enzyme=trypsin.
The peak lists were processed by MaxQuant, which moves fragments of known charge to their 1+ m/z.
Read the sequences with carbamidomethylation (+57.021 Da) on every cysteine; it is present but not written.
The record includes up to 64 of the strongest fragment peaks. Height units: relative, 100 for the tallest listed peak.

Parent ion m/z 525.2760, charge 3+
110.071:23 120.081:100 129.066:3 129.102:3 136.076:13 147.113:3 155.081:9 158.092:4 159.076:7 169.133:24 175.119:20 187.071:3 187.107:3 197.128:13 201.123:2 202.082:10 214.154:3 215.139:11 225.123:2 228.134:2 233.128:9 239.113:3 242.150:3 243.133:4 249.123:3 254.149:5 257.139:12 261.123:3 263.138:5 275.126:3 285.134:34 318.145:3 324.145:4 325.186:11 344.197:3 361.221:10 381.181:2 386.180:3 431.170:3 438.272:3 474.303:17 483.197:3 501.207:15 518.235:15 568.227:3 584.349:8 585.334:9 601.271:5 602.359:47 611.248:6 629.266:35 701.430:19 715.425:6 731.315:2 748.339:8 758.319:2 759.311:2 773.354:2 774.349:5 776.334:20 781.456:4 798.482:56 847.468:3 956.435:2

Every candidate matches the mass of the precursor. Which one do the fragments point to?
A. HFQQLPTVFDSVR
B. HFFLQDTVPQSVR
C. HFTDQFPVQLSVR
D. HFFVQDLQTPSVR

The answer is C. b and y ion matches: 3 for A, 3 for B, 11 for C and 5 for D.

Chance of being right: 0.99
Fragment assignments: 175.119: y(1), 361.221: y(3), 474.303: y(4), 602.359: y(5), 701.430: y(6), 798.482: y(7), 285.134: b(2), 386.180: b(3), 501.207: b(4), 629.266: b(5), 776.334: b(6), 158.092: y(1)-17, 584.349: y(5)-18, 585.334: y(5)-17, 781.456: y(7)-17, 483.197: b(4)-18, 758.319: b(6)-18, 759.311: b(6)-17, 257.139: a(2), 601.271: a(5), 748.339: a(6), 169.133: internal PV-28, 187.107: internal SV, 197.128: internal PV, 201.123: internal LS, 214.154: internal QL-28, 228.134: internal VQ, 242.150: internal QL, 249.123: internal FT, 325.186: internal PVQ, 344.197: internal FPV, 438.272: internal PVQL, 110.071: immonium H, 120.081: immonium F